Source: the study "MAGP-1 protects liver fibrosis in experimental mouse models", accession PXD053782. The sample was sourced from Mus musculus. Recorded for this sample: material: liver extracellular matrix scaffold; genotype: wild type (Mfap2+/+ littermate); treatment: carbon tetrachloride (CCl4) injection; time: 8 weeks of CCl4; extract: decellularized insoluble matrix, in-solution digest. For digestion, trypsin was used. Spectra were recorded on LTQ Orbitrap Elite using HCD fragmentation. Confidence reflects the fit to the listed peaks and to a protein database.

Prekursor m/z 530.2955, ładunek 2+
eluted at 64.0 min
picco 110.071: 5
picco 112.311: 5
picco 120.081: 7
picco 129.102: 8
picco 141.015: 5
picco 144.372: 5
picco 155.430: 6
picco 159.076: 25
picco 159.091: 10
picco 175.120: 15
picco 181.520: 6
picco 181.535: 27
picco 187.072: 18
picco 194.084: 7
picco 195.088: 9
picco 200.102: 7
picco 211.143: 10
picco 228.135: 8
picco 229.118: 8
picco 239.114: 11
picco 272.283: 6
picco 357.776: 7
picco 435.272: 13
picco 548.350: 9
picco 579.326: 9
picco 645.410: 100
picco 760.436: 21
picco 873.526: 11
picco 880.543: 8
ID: DAIDPLLFR
Confidence: 99%
Formula: C49H78N12O14
Calculated mass: 1058.5760 Da
Error: +0.4 ppm
Explained intensity: 59%
Bonds covered: 5 of 8
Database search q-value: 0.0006
Protein match: Bromodomain adjacent to zinc finger domain protein 1A (Baz1a, O88379)
Ions assigned: 175.120: y1, 435.272: y3, 645.410: y5, 760.436: y6, 873.526: y7, 187.072: b2, 159.076: a2, 211.143: int(PL), 229.118: int(ID), 120.081: Imm-F